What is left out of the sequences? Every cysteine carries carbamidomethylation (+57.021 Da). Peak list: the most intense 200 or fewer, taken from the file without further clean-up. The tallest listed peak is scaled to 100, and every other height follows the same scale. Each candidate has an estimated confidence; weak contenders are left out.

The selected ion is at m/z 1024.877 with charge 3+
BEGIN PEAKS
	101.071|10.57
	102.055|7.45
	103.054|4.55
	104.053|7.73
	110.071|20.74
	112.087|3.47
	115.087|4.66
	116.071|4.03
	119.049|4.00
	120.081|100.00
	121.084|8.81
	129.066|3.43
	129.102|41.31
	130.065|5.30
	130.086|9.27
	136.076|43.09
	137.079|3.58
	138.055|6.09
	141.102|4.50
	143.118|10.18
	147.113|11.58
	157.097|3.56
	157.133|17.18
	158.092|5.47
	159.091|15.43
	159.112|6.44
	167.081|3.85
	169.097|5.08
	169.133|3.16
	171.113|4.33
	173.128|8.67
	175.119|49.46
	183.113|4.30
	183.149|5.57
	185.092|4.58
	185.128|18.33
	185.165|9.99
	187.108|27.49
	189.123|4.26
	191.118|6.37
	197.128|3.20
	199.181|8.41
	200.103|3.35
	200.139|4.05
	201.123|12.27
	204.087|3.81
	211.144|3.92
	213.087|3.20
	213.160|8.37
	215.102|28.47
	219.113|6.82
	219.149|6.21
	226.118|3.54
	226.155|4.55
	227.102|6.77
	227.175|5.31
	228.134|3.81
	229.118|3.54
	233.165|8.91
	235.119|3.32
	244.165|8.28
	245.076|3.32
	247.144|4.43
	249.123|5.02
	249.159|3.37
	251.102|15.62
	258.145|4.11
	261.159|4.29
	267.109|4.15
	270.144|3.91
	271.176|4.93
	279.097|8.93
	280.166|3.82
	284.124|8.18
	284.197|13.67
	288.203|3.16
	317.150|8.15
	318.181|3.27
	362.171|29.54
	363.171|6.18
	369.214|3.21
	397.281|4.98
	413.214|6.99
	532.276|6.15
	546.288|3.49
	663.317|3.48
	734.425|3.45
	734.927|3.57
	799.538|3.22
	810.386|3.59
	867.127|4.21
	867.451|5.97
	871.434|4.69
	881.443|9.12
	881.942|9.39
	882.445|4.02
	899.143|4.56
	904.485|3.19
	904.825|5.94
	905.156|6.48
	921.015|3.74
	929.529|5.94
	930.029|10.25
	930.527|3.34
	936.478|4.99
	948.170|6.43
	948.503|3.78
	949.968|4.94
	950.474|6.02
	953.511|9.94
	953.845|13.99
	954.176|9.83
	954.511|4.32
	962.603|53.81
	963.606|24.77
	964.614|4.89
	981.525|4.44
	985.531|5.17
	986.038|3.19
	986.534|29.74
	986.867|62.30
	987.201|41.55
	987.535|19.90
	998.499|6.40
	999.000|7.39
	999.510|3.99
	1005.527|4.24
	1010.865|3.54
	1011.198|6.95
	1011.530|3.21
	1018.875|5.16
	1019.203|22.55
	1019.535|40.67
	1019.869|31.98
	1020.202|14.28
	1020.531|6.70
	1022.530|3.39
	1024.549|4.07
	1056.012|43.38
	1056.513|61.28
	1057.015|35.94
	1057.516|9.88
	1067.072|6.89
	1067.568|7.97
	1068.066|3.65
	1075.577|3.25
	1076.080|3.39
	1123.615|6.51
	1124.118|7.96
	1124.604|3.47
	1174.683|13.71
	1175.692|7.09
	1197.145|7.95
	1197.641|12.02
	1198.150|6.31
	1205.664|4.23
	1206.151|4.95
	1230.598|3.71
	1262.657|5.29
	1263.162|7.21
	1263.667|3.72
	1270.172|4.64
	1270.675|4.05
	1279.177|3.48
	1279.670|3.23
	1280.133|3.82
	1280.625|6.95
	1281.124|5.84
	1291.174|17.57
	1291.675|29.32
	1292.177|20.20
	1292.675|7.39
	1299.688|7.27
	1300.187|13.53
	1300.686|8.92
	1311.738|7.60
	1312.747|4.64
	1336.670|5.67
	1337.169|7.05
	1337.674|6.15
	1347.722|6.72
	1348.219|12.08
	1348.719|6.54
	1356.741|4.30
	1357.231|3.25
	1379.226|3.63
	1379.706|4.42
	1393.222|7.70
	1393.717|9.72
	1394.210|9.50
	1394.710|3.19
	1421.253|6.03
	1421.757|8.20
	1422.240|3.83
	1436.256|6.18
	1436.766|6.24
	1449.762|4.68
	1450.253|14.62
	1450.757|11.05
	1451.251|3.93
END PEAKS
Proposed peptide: DVFLGMFLYEYARRHPDYSVVLLLR (0.99)
Modified residues: none
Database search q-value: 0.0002
From protein: Albumin (ALB, P02768)
Protein positions: 348-372
Protein's organism: Homo sapiens
Measured neutral mass: 3071.609 Da
What each peak is:
immonium E: 102.055
immonium M: 104.053
immonium H: 110.071
immonium R-NH3: 112.087
immonium F: 120.081
immonium F M+1: 121.084
immonium Y: 136.076
immonium Y M+1: 137.079
LG-CO internal: 143.118
y1-NH3: 158.092
LG internal: 171.113
y1: 175.119
PD-CO internal: 185.092
VL-CO internal: 185.165
a2: 187.108
LL-CO internal: 199.181
PD internal: 213.087
VL internal: 213.160
b2: 215.102
VF-CO internal: 219.149
LL internal: 227.175
FL-CO internal: 233.165
HP internal: 235.119
VF internal: 247.144
YS internal: 251.102
FL internal: 261.159
y2-NH3: 271.176
DY internal: 279.097
y2: 288.203
FLG internal: 318.181
b3: 362.171
b3 M+1: 363.171
b5: 532.276
b6: 663.317
y12++: 734.425
y12++ M+1: 734.927
y7: 799.538
b7: 810.386
b14++: 881.443
b14++ M+1: 881.942
b14++ M+2: 882.445
y22+++: 904.485
y22+++ M+1: 904.825
y22+++ M+2: 905.156
y15-NH3++: 921.015
y15++: 929.529
y15++ M+1: 930.029
y15++ M+2: 930.527
b15++: 949.968
b15++ M+1: 950.474
y23+++: 953.511
y23+++ M+1: 953.845
y23+++ M+2: 954.176
y23+++ M+3: 954.511
y8: 962.603
y8 M+1: 963.606
y8 M+2: 964.614
y16-NH3++: 985.531
y16-NH3++ M+1: 986.038
y24+++: 986.534
y24+++ M+1: 986.867
y24+++ M+2: 987.201
y24+++ M+3: 987.535
b16++: 998.499
b16++ M+1: 999.000
b16++ M+2: 999.510
precursor-H2O+++: 1018.875
precursor-NH3+++: 1019.203
precursor-NH3+++ M+1: 1019.535
precursor-NH3+++ M+2: 1019.869
precursor-NH3+++ M+3: 1020.202
b17++: 1056.012
b17++ M+1: 1056.513
b17++ M+2: 1057.015
b17++ M+3: 1057.516
y17-NH3++: 1067.072
y17-NH3++ M+1: 1067.568
y17-NH3++ M+2: 1068.066
y17++: 1075.577
y17++ M+1: 1076.080
y18-NH3++: 1123.615
y18-NH3++ M+1: 1124.118
y10: 1174.683
y10 M+1: 1175.692
y19-NH3++: 1197.145
y19-NH3++ M+1: 1197.641
y19-NH3++ M+2: 1198.150
y19++: 1205.664
b20++: 1230.598
y20-NH3++: 1262.657
y20-NH3++ M+1: 1263.162
y20-NH3++ M+2: 1263.667
b21++: 1280.133
b21++ M+1: 1280.625
b21++ M+2: 1281.124
y21-NH3++: 1291.174
y21-NH3++ M+1: 1291.675
y21-NH3++ M+2: 1292.177
y21-NH3++ M+3: 1292.675
y21++: 1299.688
y21++ M+1: 1300.187
y21++ M+2: 1300.686
y11: 1311.738
y11 M+1: 1312.747
b22++: 1336.670
b22++ M+1: 1337.169
b22++ M+2: 1337.674
y22-NH3++: 1347.722
y22-NH3++ M+1: 1348.219
y22-NH3++ M+2: 1348.719
b23++: 1393.222
b23++ M+1: 1393.717
b23++ M+2: 1394.210
b23++ M+3: 1394.710
y23-NH3++: 1421.253
y23-NH3++ M+1: 1421.757
b24++: 1449.762
b24++ M+1: 1450.253
b24++ M+2: 1450.757
b24++ M+3: 1451.251

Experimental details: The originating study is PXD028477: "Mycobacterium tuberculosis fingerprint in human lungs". The study's record names Homo sapiens and Mycobacterium tuberculosis H37Rv. Conditions of this sample: material: exhaled breath condensate; extract: total protein, trypsin digest. The sample was digested using trypsin. Acquisition instrument: Q Exactive HF-X.